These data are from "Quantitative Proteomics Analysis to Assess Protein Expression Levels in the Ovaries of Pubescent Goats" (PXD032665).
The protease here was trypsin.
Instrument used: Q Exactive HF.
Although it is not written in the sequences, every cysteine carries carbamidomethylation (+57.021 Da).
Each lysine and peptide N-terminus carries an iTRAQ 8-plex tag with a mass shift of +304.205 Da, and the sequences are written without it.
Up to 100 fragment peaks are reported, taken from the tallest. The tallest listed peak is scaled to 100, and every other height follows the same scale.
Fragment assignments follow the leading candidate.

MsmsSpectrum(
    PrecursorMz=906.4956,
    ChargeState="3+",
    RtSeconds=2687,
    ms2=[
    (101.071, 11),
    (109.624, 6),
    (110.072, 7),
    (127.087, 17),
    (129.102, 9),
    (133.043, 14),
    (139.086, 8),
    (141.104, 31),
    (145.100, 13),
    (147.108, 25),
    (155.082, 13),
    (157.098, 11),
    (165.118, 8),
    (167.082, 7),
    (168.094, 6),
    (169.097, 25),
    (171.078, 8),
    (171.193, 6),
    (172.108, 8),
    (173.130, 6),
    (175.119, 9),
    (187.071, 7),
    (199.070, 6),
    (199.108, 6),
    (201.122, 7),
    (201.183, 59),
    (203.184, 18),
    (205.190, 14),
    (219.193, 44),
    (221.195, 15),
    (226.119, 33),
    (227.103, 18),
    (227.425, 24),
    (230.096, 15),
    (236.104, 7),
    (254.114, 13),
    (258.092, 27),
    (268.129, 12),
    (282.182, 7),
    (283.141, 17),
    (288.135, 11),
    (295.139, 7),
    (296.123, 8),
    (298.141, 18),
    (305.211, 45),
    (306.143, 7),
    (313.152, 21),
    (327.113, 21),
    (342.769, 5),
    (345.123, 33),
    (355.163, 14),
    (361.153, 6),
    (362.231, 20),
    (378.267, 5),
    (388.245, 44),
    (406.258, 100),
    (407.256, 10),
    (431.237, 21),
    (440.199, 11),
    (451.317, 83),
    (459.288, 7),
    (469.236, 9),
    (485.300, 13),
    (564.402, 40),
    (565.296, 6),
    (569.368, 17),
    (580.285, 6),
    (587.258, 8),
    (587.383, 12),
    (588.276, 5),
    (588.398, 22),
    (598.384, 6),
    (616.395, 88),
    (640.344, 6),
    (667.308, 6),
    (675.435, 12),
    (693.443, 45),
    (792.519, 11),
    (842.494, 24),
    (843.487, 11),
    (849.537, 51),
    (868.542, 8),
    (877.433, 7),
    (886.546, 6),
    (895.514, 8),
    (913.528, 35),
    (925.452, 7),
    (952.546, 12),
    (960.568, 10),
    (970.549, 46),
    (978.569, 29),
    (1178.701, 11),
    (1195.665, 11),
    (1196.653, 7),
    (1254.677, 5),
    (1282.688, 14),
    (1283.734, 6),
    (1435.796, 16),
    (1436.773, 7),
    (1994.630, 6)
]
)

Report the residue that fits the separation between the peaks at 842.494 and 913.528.
The gap is 71.034, which matches alanine (A), residue mass 71.037.

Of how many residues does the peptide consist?
20 residues.

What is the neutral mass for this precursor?
2716.465 Da, i.e. (m/z − 1.00728) × 3.

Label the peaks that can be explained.
Imm-Q 101.071, int GP-CO 127.087, int GV-CO 129.102, Imm-C(cam) 133.043, int GP 155.082, int GV 157.098, int SL-CO 173.130, int EG 187.071, int PE-CO 199.108, int SL 201.122, int PQ 226.119, int PE 227.103, int PC-CO 230.096, int PC 258.092, int GPQ 283.141, int PQS-H2O 295.139, int PEA 298.141, intact tag 305.211, int PQS 313.152, int SPC-H2O 327.113, int SPC 345.123, int PEAG 355.163, int CSL 361.153, a1 378.267, y4-NH3++ 388.245, b1 406.258, y1 451.317, b2-H2O 485.300, y2 564.402, int PLPEAG 565.296, a3 588.398, b3-H2O 598.384, b3 616.395, y3-H2O 675.435, y3 693.443, y4 792.519, b5 842.494, y5 849.537, b6-H2O 895.514, b6 913.528, b7-H2O 952.546, y6-H2O 960.568, b7 970.549, y6 978.569, y8 1178.701, b9 1195.665, b10 1282.688, y10 1435.796

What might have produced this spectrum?
  TPLPEAGPQSPCSLEGVEIK 99%

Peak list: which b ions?
b1, b3, b5, b6, b7, b9 and b10.